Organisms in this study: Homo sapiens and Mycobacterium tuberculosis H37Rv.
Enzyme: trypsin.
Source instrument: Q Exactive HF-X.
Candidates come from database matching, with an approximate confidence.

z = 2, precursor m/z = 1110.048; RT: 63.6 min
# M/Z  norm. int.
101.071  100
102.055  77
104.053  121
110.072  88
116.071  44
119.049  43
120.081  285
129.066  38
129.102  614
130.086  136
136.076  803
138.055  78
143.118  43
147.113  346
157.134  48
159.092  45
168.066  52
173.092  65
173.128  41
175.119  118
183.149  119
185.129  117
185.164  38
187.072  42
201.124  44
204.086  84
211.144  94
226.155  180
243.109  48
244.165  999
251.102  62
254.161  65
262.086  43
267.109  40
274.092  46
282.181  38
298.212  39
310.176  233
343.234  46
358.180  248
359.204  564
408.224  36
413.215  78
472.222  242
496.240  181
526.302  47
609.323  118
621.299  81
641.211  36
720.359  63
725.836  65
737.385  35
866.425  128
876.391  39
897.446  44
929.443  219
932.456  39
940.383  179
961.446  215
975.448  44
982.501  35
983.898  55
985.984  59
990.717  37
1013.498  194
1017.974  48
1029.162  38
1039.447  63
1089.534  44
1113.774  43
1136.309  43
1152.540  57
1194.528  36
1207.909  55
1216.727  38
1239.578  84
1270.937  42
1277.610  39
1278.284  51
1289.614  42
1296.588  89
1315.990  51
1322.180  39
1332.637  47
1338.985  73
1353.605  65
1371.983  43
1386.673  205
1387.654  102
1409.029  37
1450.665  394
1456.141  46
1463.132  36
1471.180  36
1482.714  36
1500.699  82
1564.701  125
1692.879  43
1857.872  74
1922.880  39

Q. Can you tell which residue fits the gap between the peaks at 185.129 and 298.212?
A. The spacing comes out at 113.083. That corresponds to leucine or isoleucine (L/I), residue mass 113.084.

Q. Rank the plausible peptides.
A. ALLPIM[Oxidation]NPGGSIVGM[Oxidation]DFDPSR (near certain, 99%)

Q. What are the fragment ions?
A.
m/z 359.204: y3
m/z 1450.665: y14
m/z 120.081: immonium F
m/z 358.180: PIM[Oxidation] internal
m/z 472.222: PIM[Oxidation]N internal
m/z 929.443: y18-CH4SO^2
m/z 961.446: y18^2
m/z 1386.673: y14-CH4SO
m/z 940.383: y8
m/z 1564.701: y15
m/z 104.053: immonium M
m/z 175.119: y1
m/z 185.129: b2
m/z 1296.588: y12
m/z 1239.578: y11
m/z 1500.699: y15-CH4SO
m/z 621.299: y5
m/z 1857.872: y18-CH4SO
m/z 1353.605: y13
m/z 725.836: y14^2
m/z 1039.447: y9
m/z 985.984: y19-CH4SO^2
m/z 1152.540: y10
m/z 1017.974: y19^2
m/z 157.134: a2
m/z 975.448: y9-CH4SO
m/z 1289.614: y13-CH4SO
m/z 298.212: b3
m/z 876.391: y8-CH4SO

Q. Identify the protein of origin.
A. Enoyl-[acyl-carrier-protein] reductase [NADH] (inhA, P9WGR1, Mycobacterium tuberculosis), residues 133 to 153.

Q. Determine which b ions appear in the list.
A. b2 and b3.